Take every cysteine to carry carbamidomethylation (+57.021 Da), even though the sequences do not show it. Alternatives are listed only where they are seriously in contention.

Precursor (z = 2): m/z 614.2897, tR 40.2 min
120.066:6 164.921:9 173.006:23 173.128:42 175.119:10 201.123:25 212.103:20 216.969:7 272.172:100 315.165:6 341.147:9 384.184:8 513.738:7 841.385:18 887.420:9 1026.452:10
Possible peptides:
1) NPEASVNEDPR	80%
2) TVNAGLDDHER isolated at M+1	5%
Measured neutral mass: 1226.565 Da
Peak annotations (best match): 175.12 (y1 +R), 272.17 (y2 +P), 887.42 (y8), 212.10 (b2 +NP), 341.15 (b3 +E), 841.39 (b8)

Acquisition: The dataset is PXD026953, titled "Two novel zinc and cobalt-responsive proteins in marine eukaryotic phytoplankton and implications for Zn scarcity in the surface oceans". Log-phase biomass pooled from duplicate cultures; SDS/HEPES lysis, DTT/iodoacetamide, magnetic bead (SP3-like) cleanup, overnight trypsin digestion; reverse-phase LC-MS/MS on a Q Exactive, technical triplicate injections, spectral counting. Experimental condition: organism: Thalassiosira pseudonana; strain: CCMP1335; material: whole cells; treatment: zinc added (no cobalt); time: log phase; medium: EDTA-buffered trace metal seawater medium. The proteins were cleaved with trypsin. MS/MS acquired on Q Exactive.